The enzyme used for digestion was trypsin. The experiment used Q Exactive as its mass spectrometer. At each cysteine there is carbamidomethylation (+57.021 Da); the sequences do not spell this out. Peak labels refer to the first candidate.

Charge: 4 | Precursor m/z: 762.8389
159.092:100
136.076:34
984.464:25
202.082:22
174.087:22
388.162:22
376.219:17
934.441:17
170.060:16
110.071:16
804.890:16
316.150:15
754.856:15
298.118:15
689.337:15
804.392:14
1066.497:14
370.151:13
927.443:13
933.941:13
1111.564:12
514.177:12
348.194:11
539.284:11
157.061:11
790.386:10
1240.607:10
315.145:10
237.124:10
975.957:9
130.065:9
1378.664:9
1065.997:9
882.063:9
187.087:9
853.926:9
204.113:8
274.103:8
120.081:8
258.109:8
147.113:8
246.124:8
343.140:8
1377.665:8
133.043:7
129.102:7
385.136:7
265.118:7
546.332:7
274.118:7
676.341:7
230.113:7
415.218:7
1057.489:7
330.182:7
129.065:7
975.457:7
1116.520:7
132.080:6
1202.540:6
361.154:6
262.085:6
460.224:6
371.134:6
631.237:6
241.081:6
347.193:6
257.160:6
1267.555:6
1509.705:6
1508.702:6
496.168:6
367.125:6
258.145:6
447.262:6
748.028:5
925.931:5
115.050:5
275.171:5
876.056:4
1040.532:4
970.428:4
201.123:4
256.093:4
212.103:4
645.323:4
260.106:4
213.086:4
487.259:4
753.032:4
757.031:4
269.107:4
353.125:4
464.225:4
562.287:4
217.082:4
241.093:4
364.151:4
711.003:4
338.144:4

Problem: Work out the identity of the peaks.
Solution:
147.113 y1 +K
275.171 y2 +Q
376.219 y3 +T
539.284 y4 +Y
676.341 y5 +H
790.386 y6 +N
927.443 y7 +H
464.225 y7 2+
1040.532 y8 +L
1111.564 y9 +A
1240.607 y10 +E
1377.665 y11 +H
689.337 y11 2+
1508.702 y12 +M
754.856 y12 2+
804.392 y13 2+ +V
853.926 y14 2+ +V
933.941 y15 2+ +C
984.464 y16 2+ +T
1065.997 y17 2+ +Y
711.003 y17 3+
1116.520 y18 2+ +T
1202.540 y20 2+ +GD
202.082 b2 +NS
388.162 b3 +W
129.102 y1-H2O
257.160 y2-H2O
258.145 y2-NH3
975.457 y16-H2O 2+
975.957 y16-NH3 2+
1057.489 y17-NH3 2+
370.151 b3-H2O
371.134 b3-NH3
174.087 a2
212.103 int(TQ-H2O)
217.082 int(DT)
230.113 int(TQ)
237.124 int(TY-CO)
246.124 int(SW-CO)
256.093 int(GDT-H2O)
258.109 int(QE)
260.106 int(CV)
262.085 int(TC)
265.118 int(TY)
269.107 int(MH)
274.103 int(GDT)
274.118 int(SW)
315.145 int(WQ)
330.182 int(VVM)
338.144 int(HEA)
361.154 int(TCV)
460.224 int(TCVV)
110.071 immonium H
133.043 immonium C(cam)
136.076 immonium Y
159.092 immonium W
804.890 y13 2+ iso1
934.441 y15 2+ iso1
1066.497 y17 2+ iso1
1378.664 y11 iso1
1509.705 y12 iso1

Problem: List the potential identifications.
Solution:
  NSWQEGDTYTCVVMHEALHNHYTQK, probability 99%

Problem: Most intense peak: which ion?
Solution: mz=159.092; ion=immonium W; description=the immonium ion of tryptophan